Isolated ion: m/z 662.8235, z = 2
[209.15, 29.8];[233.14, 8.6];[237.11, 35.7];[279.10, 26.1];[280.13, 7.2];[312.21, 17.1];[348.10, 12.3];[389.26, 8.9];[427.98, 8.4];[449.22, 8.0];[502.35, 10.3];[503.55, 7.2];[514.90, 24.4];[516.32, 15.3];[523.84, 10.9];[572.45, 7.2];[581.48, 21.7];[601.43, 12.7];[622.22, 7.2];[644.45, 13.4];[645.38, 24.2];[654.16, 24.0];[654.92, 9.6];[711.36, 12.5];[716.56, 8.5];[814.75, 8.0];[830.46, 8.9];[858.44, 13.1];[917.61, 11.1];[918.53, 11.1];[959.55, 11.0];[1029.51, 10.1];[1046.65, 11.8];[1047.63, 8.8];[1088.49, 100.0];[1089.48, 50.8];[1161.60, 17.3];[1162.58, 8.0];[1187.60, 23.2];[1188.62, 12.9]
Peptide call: HVETFGNVEHR
Confidence: near certain, 99%
Mods: none
Elemental formula: C57H85N19O18
Theoretical neutral mass: 1323.6320 Da
Intensity explained: 48%
Bonds covered: 6 of 10
Precursor neutral mass: 1323.632 Da
Peak annotations:
312.21 → y2
711.36 → y6
858.44 → y7
959.55 → y8
1088.49 → y9
1187.60 → y10
237.11 → b2
348.10 → b3-H2O
449.22 → b4-H2O
209.15 → a2
1089.48 → y9 M+1
1188.62 → y10 M+1

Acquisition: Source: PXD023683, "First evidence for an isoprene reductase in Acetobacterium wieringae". An anaerobic enrichment culture dominated by Acetobacterium wieringae (with a minor Comamonas sp.) was grown on H2/bicarbonate with or without isoprene to find proteins involved in isoprene reduction to methylbutene. Label-free comparative metaproteomics of replicate cultures from both conditions was combined with metagenome-assembled genomes. Pooled cell aggregates bead-beaten, 30 kDa filter washed, FASP with DTT/iodoacetamide and trypsin; nanoLC C18 30 min gradient, Orbitrap Fusion Lumos positive ESI data-dependent acquisition, label-free. Sample conditions: organism: enrichment culture (Acetobacterium wieringae and Comamonas sp.); material: cells; medium: H2/bicarbonate minimal medium; treatment: isoprene; time: 10 days. Peptides were produced with trypsin as the protease. Instrument and fragmentation method: Orbitrap Fusion Lumos, HCD. Fragment masses are of low resolution, good to about 0.5 m/z.